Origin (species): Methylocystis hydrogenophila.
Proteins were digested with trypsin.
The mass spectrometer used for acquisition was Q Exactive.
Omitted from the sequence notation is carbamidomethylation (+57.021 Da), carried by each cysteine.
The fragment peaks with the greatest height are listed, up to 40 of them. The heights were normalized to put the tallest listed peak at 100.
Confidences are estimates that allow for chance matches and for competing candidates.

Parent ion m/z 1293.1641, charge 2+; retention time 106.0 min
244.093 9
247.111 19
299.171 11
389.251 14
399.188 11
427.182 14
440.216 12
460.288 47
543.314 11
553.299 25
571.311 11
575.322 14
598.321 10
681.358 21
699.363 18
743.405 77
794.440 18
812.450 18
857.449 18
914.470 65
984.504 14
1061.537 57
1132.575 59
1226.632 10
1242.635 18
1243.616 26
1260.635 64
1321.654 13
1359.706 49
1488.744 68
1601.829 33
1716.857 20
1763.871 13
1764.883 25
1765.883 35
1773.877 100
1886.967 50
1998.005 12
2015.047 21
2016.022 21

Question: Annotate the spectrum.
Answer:
ion	m/z
y(17)	1773.88
y(7)	743.41
y(14)	1488.74
y(9)	914.47
y(12)	1260.64
y(11)	1132.58
y(10)	1061.54
y(18)	1886.97
y(13)	1359.71
y(4)	460.29
y(15)	1601.83
y(12)-NH3	1243.62
b(6)-H2O	553.30
b(7)-H2O	681.36
y(16)	1716.86
b(8)-H2O	794.44
y(24)++	1242.64
b(8)	812.45
b(7)	699.36
y(8)	857.45
b(10)	984.50
y(3)	389.25
y(19)-NH3	1998.01
b(5)-H2O	440.22
b(6)	571.31
int GLQ	299.17
a(6)	543.31
b(12)	1226.63
int GEG	244.09

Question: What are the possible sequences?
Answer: {"TLGEGLQLGDIEVQAFGNPADATLR": "99%"}

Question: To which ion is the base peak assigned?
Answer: The peak at m/z 1773.877 belongs to y(17), i.e. the last 17 residues (GDIEVQAFGNPADATLR), charge 1+.

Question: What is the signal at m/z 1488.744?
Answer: The signal at m/z 1488.744 is annotated y(14): the last 14 residues (EVQAFGNPADATLR), charge 1+.